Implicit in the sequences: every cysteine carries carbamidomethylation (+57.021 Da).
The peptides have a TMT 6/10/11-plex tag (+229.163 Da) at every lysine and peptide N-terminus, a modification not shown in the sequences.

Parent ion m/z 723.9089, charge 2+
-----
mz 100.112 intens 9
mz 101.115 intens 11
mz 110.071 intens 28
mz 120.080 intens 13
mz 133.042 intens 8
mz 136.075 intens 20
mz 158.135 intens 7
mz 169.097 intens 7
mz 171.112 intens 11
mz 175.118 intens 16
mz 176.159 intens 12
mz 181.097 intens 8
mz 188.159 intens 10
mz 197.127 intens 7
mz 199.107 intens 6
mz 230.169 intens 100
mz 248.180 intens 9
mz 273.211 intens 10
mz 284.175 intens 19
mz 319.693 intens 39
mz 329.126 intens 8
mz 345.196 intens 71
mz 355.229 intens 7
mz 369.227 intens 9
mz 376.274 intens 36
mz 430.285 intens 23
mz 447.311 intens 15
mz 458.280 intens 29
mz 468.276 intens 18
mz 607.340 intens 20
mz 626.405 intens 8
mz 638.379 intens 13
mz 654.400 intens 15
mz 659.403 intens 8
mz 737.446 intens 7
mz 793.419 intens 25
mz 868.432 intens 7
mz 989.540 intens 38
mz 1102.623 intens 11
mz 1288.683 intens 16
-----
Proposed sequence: DLPVWCAK
How sure: 99%
PTMs: only the fixed ones
Formula: C61[13C]8H109N13[15N]2O16S
Monoisotopic mass: 1445.8107 Da
Error: -5.1 ppm
Explained intensity: 54%
Neutral mass: 1445.803 Da
Order not fixed by the main ion series: P3-V4
Annotation:
| m/z | ion |
|---|---|
| 133.042 | Imm-C(cam) |
| 230.169 | cleaved tag |
| 345.196 | b1 |
| 376.274 | y1 |
| 430.285 | a2 |
| 447.311 | y2 |
| 458.280 | b2 |
| 607.340 | y3 |
| 626.405 | a4 |
| 654.400 | b4 |
| 793.419 | y4 |
| 989.540 | y6 |
| 1102.623 | y7 |

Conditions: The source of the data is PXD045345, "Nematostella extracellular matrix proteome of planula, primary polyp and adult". The origin of the sample is Nematostella vectensis. Recorded for this sample: material: decellularized mesoglea (extracellular matrix). Peptides were generated by digestion with trypsin. The peptides were measured on Q Exactive.